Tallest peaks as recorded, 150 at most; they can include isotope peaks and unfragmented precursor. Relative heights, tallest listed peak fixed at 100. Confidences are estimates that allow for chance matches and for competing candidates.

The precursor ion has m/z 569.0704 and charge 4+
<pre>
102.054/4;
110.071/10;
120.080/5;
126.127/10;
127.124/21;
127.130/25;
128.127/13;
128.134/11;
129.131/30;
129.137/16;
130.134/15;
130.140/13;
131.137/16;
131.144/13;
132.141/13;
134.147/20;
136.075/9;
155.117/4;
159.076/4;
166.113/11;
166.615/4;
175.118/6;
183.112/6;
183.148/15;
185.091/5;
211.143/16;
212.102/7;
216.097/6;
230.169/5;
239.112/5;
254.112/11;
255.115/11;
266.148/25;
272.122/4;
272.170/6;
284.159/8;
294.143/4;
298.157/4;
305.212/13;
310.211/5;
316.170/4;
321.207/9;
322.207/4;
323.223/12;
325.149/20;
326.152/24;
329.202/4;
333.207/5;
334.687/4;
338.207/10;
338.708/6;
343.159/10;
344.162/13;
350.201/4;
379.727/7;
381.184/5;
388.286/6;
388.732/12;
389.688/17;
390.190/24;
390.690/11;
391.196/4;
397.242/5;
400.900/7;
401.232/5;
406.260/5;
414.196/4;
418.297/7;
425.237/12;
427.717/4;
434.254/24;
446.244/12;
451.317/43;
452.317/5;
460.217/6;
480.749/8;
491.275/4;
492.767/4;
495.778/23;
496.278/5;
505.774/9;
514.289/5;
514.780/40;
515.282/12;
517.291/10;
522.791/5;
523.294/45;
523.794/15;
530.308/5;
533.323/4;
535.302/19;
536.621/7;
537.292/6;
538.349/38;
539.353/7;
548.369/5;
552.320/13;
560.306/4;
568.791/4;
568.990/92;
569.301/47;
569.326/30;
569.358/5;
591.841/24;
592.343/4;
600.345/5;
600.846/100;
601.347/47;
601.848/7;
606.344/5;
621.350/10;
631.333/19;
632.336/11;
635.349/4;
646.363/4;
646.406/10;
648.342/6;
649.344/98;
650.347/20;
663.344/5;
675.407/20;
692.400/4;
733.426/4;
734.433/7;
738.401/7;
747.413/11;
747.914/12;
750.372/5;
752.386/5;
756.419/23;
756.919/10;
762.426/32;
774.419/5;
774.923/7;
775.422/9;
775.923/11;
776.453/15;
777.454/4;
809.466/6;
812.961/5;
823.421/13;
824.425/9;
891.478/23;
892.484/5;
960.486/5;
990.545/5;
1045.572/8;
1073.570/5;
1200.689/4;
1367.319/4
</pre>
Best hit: (+304.21)-ETNLES(-18.01)LPLVDTHSK(+304.21) [85%] or something else [15%]
Mods: a TMTpro tag on the N-terminus, dehydration on S6 and a TMTpro tag on K15
Formula: C88[13C]14H167N21[15N]4O32
Monoisotopic mass: 2272.2560 Da
Share of listed intensity explained: 58%
Neutral mass: 2272.252 Da
Stretches of unproven order: none
Fragment matches: 451.32 y(1), 538.35 y(2), 675.41 y(3), 338.21 y(3)^2+, 776.45 y(4), 388.73 y(4)^2+, 446.24 y(5)^2+, 990.55 y(6), 495.78 y(6)^2+, 552.32 y(7)^2+, 1200.69 y(8), 600.85 y(8)^2+, 400.90 y(8)^3+, 756.42 y(11)^2+, 812.96 y(12)^2+, 434.25 b(1), 535.30 b(2), 649.34 b(3), 762.43 b(4), 891.48 b(5), 960.49 b(6), 1073.57 b(7), 329.20 y(3)-18^2+, 379.73 y(4)-18^2+, 591.84 y(8)-18^2+, 747.41 y(11)-18^2+, 517.29 b(2)-18, 631.33 b(3)-18, 406.26 a(1), 621.35 a(3), 734.43 a(4), 1045.57 a(7), 155.12 internal S(-18.01)L-28, 183.11 internal S(-18.01)L, 183.15 internal LP-28, 211.14 internal LP, 216.10 internal TN, 239.11 internal TH, 310.21 internal PLV, 425.24 internal LES(-18.01)L, 663.34 internal PLVDTH, 102.05 imm(E), 110.07 imm(H), 305.21 whole tag, 126.13 reporter ion, 127.12 reporter ion, 127.13 reporter ion, 128.13 reporter ion, 128.13 reporter ion, 129.13 reporter ion, 129.14 reporter ion, 130.13 reporter ion, 130.14 reporter ion, 131.14 reporter ion, 131.14 reporter ion, 132.14 reporter ion, 134.15 reporter ion, 338.71 y(3)^2+ iso1, 401.23 y(8)^3+ iso1, 452.32 y(1) iso1, 496.28 y(6)^2+ iso1, 539.35 y(2) iso1, 592.34 y(8)-18^2+ iso1, 601.35 y(8)^2+ iso1, 601.85 y(8)^2+ iso2, 632.34 b(3)-18 iso1, 650.35 b(3) iso1, 747.91 y(11)-18^2+ iso1, 756.92 y(11)^2+ iso1, 777.45 y(4) iso1, 892.48 b(5) iso1

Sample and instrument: Phosphoproteomics runs (pSer/pThr/pTyr) of TMT-labelled multiplexed samples, acquired in several TMT batches, each fractionated before LC-MS. Conditions of this sample: fraction: 1. The proteins underwent trypsin digestion. Precursors were fragmented using HCD.